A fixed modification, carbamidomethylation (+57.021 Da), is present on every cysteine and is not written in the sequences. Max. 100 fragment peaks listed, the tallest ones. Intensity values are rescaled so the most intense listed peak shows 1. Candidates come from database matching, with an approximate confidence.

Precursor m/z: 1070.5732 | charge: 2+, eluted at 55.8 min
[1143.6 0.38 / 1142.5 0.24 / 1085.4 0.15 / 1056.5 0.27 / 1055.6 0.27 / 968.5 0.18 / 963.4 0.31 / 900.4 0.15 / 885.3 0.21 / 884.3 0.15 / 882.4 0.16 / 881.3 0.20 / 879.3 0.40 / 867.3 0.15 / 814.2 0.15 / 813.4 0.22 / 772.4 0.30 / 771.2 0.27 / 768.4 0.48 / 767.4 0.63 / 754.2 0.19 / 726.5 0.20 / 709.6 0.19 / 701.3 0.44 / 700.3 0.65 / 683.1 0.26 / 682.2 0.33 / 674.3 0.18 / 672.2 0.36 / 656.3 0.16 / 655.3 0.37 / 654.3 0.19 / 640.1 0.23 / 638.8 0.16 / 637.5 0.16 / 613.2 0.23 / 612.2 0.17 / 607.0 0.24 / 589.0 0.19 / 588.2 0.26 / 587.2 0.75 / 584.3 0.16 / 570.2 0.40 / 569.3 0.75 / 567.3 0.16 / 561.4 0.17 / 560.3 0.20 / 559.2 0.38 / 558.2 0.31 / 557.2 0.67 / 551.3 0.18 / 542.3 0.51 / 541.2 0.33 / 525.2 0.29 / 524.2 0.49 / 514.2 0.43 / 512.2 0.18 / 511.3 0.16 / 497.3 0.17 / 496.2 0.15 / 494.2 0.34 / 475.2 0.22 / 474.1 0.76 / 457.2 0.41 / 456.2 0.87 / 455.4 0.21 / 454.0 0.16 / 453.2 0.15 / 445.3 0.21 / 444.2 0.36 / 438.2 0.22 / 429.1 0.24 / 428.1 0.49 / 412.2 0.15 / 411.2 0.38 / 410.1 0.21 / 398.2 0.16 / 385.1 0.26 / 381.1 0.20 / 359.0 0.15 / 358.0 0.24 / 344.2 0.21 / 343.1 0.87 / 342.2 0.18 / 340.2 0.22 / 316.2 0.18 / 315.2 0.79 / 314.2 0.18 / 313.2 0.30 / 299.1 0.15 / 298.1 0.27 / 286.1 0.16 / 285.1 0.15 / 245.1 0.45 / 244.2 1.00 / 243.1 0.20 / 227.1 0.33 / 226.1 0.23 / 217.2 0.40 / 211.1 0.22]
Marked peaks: a2 = 217.2 | y2-H2O = 226.1 | y2 = 244.2 | y3-NH3 = 298.1 | y3 = 315.2 | y4 = 444.2 | b5-H2O = 456.2 | b5 = 474.1 | b5 iso1 = 475.2 | y5 = 557.2 | y5 iso1 = 558.2 | b6-H2O = 569.3 | b6 = 587.2 | b6 iso1 = 588.2 | b7-H2O = 682.2 | b7 = 700.3 | y7 = 767.4 | b8 = 813.4 | y8 = 881.3 | b9 = 884.3 | y9 = 968.5 | y10 = 1055.6 | b11 = 1085.4 | y11 = 1142.5
ID: MLGGDLLLANSSSNPILEAPK - 99%
Intensity explained: 35%; Precursor neutral mass: 2139.132 Da; Order not shown by the fragments: M1-D5, P15-I16, P20-K21

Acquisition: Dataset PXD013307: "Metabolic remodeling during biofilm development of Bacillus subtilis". The biological source of the sample is Bacillus subtilis subsp. subtilis NCIB 3610 = ATCC 6051 = DSM 10. Recorded for this sample: strain: NCIB 3610; material: pellicle biofilm cells; time: 32 h. For digestion, trypsin was used. Fragmented by HCD. Fragment m/z values are accurate only to about 0.5.